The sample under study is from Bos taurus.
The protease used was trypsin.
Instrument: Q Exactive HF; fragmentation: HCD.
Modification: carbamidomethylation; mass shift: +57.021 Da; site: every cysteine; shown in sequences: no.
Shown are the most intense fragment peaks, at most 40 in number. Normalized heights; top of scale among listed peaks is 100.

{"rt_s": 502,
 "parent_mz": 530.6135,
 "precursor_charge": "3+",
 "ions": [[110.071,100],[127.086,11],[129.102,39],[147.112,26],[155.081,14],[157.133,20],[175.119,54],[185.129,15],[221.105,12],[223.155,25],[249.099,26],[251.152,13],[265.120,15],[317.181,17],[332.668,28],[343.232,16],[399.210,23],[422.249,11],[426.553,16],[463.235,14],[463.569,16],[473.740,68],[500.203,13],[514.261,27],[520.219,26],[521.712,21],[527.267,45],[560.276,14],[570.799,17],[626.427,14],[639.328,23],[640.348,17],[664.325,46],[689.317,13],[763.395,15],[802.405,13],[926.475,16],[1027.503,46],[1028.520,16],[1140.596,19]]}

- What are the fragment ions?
    110.071 immonium H
  157.133 a2+
  175.119 y1+
  185.129 b2+
  223.155 HI-CO internal
  251.152 HI internal
  265.120 TY internal
  332.668 y5++
  399.210 y3+
  426.553 y10+++
  514.261 y8++
  527.267 y4+
  570.799 y9++
  639.328 y10++
  664.325 y5+
  763.395 y6+
  1027.503 y8+
  1140.596 y9+

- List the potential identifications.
  LAQHITYVHQHSR (99%)